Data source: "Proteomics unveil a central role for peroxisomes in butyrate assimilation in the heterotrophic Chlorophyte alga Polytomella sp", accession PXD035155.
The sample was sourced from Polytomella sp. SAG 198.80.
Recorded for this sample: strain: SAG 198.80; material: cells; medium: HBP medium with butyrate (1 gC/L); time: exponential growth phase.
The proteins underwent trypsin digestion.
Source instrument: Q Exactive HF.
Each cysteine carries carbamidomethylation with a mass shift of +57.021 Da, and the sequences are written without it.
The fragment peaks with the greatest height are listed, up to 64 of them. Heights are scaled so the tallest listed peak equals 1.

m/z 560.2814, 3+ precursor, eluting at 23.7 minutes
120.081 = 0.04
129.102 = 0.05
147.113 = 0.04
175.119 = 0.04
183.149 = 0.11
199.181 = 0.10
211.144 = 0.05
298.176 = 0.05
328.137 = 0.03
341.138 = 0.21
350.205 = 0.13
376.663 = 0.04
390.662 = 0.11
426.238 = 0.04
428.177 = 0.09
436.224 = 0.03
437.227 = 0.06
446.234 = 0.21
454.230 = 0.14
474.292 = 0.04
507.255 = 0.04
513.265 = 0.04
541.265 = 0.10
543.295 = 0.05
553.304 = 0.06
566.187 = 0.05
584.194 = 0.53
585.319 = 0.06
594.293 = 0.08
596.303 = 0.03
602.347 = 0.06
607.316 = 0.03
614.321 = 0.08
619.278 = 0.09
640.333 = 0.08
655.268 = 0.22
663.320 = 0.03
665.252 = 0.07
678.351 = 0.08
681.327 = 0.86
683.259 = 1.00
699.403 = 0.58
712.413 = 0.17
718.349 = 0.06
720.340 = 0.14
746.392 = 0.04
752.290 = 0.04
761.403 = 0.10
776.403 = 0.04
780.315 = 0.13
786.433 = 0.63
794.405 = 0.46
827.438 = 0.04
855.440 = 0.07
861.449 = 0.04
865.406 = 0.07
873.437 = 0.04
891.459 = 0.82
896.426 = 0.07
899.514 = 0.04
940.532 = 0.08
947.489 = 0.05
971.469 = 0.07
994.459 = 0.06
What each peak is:
147.113 → y1 +K
474.292 → y4 +DIV
602.347 → y5 +Q
699.403 → y6 +P
350.205 → y6 2+
786.433 → y7 +S
899.514 → y8 +I
584.194 → b5
683.259 → b6 +V
780.315 → b7 +P
390.662 → b7 2+
129.102 → y1-H2O
585.319 → y5-NH3
566.187 → b5-H2O
665.252 → b6-H2O
655.268 → a6
298.176 → int PIS
428.177 → int SPQD
454.230 → int PQDI
Candidates, best first: {"SEDHDVPISPQDIVK": 0.99}
PTMs: none
Formula: C72H115N19O27
Explained intensity: 44%
Bonds covered: 8 of 14
Source protein: Phosphoribosylaminoimidazole-succinocarboxamide synthase, chloroplastic (PPAR00522_LOCUS7630, A0A7S0UT39)
Precursor neutral mass: 1677.822 Da